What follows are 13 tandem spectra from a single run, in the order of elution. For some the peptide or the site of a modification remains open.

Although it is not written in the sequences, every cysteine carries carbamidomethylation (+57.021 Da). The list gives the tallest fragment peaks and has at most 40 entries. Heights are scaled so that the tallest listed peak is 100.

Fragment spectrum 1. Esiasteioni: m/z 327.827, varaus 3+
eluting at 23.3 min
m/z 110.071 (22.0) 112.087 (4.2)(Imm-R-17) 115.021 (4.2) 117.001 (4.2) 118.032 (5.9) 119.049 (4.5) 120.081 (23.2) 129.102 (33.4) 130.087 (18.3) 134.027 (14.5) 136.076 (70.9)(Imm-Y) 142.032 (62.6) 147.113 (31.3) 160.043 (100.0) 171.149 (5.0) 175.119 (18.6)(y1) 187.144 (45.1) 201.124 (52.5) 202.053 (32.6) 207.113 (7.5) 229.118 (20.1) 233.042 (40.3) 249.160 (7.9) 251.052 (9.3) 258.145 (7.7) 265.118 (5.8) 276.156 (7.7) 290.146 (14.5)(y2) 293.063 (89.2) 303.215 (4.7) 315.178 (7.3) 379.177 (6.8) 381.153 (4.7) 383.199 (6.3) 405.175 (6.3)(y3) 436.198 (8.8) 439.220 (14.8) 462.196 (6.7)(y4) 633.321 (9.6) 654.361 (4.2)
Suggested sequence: YKDLGDDR
Chance of being right: 90%
Monoisotopic mass: 980.4563 Da | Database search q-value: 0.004

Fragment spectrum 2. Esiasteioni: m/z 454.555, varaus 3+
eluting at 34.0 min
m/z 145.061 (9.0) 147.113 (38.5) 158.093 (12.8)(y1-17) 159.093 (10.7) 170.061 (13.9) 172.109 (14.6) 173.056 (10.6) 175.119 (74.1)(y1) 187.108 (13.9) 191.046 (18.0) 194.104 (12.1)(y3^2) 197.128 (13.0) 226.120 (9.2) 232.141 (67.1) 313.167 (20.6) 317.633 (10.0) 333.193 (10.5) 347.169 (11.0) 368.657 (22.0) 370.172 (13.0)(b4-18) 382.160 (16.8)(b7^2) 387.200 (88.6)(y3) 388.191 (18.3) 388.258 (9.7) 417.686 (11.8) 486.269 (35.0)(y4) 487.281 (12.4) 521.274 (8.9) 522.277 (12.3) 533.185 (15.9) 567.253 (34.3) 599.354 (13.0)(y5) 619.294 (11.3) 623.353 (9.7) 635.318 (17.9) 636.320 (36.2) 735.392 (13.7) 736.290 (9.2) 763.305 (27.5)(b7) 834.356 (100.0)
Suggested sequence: KSGDM[+15.9949]NNLVPDR
Chance of being right: 90%
Monoisotopic mass: 1360.6405 Da | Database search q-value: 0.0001

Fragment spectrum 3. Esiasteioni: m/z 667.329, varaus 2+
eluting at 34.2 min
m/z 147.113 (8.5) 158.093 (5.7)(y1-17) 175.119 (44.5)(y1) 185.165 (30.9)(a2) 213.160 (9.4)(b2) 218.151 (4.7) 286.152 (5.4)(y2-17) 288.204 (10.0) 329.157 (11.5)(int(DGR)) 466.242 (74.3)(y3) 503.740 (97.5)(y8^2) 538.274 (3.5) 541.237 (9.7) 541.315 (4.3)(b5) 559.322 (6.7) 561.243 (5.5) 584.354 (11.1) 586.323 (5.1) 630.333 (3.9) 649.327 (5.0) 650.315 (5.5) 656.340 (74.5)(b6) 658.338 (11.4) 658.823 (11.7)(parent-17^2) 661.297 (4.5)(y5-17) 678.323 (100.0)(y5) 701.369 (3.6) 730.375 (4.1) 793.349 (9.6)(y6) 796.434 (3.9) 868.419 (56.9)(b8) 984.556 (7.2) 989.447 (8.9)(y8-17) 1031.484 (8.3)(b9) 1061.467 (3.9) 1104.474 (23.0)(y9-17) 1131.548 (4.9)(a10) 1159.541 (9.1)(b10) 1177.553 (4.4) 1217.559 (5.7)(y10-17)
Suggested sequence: VLDGRDPDYQR
Chance of being right: 99%
Monoisotopic mass: 1332.6422 Da | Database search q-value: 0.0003

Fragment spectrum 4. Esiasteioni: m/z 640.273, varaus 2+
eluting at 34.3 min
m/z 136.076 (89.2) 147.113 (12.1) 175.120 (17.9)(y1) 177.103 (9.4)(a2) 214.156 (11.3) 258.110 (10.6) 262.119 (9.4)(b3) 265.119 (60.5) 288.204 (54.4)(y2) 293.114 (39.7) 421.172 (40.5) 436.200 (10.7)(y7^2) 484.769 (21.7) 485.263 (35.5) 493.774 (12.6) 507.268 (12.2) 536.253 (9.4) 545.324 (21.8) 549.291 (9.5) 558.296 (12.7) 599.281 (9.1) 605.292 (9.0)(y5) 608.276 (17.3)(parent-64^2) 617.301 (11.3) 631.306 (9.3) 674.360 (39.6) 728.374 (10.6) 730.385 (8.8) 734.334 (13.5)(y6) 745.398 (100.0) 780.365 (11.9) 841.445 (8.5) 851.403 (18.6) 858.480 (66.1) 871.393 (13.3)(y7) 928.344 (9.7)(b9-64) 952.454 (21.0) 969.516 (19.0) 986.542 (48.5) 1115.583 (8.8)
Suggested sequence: GFGM[+15.9949]HEDSDLR
Chance of being right: 90%
Monoisotopic mass: 1278.5299 Da | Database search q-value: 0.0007

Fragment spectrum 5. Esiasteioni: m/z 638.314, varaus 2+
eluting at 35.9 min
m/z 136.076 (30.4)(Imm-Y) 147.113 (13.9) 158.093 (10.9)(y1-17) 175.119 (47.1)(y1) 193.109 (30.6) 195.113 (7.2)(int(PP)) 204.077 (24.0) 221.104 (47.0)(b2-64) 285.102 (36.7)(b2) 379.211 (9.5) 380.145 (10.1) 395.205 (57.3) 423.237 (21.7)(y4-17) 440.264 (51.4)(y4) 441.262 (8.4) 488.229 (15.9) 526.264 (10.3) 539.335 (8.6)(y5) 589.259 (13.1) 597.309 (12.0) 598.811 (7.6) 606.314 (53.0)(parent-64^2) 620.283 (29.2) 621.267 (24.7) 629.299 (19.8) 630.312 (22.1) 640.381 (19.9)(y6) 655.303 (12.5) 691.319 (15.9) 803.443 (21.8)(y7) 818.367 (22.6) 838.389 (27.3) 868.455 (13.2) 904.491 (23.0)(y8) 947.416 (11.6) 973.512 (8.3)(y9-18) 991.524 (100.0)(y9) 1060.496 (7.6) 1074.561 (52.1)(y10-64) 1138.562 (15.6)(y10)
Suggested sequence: HM[+15.9949]STYTVPPAR
Chance of being right: 99%
Monoisotopic mass: 1274.6078 Da | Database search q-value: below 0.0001

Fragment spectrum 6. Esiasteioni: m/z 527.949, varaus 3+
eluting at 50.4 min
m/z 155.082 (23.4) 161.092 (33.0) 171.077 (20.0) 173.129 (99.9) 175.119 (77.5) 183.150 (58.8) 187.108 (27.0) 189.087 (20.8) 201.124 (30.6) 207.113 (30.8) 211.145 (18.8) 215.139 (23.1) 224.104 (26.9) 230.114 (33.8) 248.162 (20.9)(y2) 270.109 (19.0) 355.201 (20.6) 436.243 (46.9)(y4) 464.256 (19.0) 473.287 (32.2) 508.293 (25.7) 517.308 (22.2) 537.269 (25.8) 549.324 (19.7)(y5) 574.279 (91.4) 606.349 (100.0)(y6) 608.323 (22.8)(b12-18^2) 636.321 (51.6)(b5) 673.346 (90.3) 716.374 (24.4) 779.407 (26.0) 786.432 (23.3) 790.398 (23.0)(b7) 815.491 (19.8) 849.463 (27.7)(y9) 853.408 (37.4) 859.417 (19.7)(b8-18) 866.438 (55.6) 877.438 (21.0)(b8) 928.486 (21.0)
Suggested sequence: KIYCAPGSVGISTTK
Chance of being right: 99%
Monoisotopic mass: 1580.8232 Da | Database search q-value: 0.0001

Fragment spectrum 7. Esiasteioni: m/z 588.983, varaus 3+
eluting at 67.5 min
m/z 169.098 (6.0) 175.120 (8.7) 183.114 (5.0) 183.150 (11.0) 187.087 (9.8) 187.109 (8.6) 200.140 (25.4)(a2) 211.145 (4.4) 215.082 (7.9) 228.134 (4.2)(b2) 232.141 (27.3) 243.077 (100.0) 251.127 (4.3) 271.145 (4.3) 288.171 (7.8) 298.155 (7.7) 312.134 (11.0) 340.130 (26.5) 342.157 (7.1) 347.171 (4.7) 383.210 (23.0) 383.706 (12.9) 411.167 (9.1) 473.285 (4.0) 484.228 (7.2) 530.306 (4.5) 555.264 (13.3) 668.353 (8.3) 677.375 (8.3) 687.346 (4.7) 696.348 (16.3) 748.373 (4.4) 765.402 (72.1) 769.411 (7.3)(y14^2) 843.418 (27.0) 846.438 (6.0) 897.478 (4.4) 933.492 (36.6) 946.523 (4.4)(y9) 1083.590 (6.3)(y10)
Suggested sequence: NIFGHLHSIEDLGGKK
Chance of being right: 60%

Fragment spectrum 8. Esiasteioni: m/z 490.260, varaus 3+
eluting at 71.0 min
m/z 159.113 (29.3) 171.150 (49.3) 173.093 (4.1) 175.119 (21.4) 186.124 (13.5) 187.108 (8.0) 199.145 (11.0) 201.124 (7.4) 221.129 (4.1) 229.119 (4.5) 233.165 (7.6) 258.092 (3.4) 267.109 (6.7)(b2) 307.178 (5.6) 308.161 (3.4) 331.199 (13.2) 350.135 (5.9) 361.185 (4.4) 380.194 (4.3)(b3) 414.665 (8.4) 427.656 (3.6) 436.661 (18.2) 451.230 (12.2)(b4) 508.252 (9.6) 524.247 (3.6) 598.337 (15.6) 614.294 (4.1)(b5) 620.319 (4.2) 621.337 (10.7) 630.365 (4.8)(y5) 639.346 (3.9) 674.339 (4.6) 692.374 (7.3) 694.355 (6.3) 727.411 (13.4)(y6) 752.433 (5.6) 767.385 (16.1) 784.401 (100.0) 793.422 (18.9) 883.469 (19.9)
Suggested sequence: HELAYQPPCILK
Chance of being right: 90%
Monoisotopic mass: 1467.7544 Da | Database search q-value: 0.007

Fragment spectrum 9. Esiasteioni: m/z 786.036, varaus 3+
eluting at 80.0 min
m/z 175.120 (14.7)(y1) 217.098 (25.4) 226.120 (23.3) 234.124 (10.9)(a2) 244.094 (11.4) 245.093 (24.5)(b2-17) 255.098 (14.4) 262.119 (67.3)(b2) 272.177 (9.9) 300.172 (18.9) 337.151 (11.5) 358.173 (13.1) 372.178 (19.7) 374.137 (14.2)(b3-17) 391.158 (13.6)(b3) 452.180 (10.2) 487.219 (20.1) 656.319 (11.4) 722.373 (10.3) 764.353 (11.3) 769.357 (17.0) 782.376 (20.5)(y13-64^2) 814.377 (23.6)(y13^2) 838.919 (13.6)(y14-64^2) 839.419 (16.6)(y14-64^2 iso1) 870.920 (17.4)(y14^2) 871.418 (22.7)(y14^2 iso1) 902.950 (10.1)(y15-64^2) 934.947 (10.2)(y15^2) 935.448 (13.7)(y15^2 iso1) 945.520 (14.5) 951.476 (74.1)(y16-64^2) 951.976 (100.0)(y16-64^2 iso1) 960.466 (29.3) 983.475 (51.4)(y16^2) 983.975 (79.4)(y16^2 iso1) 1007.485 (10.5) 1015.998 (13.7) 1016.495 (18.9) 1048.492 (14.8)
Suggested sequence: FNEPQLTFTRDEEEAM[+15.9949]NLR
Chance of being right: 90%
Monoisotopic mass: 2355.0801 Da | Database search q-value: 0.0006

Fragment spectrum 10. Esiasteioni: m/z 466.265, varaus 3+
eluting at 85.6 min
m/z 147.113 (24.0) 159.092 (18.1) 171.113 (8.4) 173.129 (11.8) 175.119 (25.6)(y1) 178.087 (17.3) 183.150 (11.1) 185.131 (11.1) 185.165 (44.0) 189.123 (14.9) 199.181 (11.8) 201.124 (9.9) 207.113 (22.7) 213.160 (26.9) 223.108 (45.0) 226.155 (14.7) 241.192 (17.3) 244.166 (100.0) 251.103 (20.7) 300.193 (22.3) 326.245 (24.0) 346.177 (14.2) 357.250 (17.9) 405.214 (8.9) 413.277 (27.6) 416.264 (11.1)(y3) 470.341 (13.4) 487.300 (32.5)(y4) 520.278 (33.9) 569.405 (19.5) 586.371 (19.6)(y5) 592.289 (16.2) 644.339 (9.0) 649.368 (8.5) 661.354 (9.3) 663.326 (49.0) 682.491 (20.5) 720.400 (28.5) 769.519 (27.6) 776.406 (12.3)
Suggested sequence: QPLTELEVAQLR
Chance of being right: 90%
Monoisotopic mass: 1395.7722 Da | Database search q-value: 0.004

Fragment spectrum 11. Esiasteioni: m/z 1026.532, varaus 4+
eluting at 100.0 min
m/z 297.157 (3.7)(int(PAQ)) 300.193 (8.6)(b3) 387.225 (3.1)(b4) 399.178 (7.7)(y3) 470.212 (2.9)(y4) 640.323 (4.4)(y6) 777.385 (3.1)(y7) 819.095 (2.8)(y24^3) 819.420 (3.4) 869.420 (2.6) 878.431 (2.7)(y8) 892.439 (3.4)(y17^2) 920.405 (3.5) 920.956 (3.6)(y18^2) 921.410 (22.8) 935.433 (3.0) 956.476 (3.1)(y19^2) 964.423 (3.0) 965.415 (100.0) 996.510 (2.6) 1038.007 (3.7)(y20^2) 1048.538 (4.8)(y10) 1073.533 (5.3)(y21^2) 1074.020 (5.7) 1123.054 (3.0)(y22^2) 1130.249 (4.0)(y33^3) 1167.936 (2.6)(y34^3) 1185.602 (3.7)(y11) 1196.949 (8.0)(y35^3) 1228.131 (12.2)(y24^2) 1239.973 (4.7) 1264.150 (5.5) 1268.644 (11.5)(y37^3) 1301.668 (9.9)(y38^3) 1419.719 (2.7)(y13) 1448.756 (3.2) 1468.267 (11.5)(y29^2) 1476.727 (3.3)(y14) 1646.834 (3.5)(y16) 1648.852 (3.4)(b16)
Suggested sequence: TVVSQSLTQSHPAQIAPLVAYAGHGLGYAHGLTHGLAHGW
Chance of being right: 99%
Monoisotopic mass: 4102.0926 Da | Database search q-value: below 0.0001

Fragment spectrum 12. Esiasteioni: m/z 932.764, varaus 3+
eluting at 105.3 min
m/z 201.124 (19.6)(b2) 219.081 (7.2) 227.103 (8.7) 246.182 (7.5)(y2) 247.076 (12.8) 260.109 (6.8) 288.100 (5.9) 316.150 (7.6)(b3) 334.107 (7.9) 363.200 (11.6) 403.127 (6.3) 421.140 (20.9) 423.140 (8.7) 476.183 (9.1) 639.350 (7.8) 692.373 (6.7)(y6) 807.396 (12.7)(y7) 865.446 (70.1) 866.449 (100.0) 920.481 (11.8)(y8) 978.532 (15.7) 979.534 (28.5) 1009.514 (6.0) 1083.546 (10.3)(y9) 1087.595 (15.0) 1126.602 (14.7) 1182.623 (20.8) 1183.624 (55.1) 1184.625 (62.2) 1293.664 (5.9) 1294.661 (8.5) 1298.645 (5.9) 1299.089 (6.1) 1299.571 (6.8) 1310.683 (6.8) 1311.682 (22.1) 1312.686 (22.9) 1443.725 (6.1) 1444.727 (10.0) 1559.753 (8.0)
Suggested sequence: TVDTSEMVMM[+15.9949]KDDLTYLDSDMLVK
Chance of being right: 30%
Runners-up: TVDTSEM[+15.9949]VMMKDDLTYLDSDMLVK, 30%; TVDTSEMVM[+15.9949]MKDDLTYLDSDMLVK, 30%
Positional isomers that this scan does not fully resolve.
Further peaks fit a co-eluting peptide: SSMDMQGFIPEYLSTR [z=2] - y3 363.200, b4 421.140, y5 639.350, y7 865.446, y8 978.532, y10 1182.623, y11 1310.683

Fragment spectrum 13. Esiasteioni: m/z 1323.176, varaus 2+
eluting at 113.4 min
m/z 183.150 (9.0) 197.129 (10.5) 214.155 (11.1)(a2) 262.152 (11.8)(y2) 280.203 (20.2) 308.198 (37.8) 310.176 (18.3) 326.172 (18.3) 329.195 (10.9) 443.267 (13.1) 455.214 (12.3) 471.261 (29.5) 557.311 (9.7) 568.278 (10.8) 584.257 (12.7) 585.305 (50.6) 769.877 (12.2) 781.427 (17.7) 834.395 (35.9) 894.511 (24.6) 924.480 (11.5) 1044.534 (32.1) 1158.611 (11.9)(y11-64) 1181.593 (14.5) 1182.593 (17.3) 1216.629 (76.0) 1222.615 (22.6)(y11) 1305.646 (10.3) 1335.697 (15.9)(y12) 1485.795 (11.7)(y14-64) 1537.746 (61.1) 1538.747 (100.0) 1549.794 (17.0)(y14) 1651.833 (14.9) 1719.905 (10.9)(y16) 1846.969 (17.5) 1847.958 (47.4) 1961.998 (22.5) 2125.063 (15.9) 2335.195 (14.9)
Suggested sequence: QLPLDEETGIDVLGNLM[+15.9949]ESSIISR
Chance of being right: 60%

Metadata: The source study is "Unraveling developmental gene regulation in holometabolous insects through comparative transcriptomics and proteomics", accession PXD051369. Sample origin: Bombyx mori. Sample conditions: material: whole animal; time: pupa, day 3 post-pupation; stage: pupa. Digestion: trypsin. MS/MS on Orbitrap Exploris 480, fragmentation by HCD.